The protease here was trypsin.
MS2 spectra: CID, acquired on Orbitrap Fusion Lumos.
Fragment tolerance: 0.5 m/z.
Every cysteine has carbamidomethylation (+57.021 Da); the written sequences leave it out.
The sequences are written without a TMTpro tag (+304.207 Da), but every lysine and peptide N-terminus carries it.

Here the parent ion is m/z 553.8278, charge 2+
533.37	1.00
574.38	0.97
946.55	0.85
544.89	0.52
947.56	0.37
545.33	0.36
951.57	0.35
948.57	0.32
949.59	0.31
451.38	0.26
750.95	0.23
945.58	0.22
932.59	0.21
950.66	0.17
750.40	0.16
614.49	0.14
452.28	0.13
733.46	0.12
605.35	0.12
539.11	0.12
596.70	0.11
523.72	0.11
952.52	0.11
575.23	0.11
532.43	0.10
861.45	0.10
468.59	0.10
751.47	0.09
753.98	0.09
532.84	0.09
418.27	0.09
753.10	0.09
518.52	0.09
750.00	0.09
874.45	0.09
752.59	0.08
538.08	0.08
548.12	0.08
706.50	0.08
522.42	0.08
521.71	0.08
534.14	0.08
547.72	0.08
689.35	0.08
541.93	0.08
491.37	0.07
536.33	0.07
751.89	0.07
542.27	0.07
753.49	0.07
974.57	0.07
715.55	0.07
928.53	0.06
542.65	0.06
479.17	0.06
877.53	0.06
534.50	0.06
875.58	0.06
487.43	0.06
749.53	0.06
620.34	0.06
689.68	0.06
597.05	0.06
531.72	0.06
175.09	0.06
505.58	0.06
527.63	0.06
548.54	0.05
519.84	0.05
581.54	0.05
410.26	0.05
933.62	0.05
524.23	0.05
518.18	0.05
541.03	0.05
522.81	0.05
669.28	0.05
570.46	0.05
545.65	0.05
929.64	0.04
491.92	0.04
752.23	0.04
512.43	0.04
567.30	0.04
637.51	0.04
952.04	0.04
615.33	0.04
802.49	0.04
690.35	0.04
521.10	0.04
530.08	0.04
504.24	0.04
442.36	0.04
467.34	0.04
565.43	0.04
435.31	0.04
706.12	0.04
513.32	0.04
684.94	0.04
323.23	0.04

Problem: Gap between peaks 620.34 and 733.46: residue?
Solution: That is a gap of 113.12, so it matches leucine or isoleucine (L/I) (residue mass 113.08).

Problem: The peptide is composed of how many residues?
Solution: 7 residues in total.

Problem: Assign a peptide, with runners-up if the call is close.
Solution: IDSLQAR (prob. 95%)

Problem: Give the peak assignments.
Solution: 175.09 -> y1, 418.27 -> b1, 487.43 -> y4, 533.37 -> b2, 544.89 -> prec-H2O²⁺, 574.38 -> y5, 575.23 -> y5 M+1, 620.34 -> b3, 689.35 -> y6, 715.55 -> b4-H2O, 733.46 -> b4, 861.45 -> b5, 932.59 -> b6, 933.62 -> b6 M+1

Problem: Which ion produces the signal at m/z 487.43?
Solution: The m/z 487.43 peak is y4, meaning the last 4 residues (LQAR), charge 1+.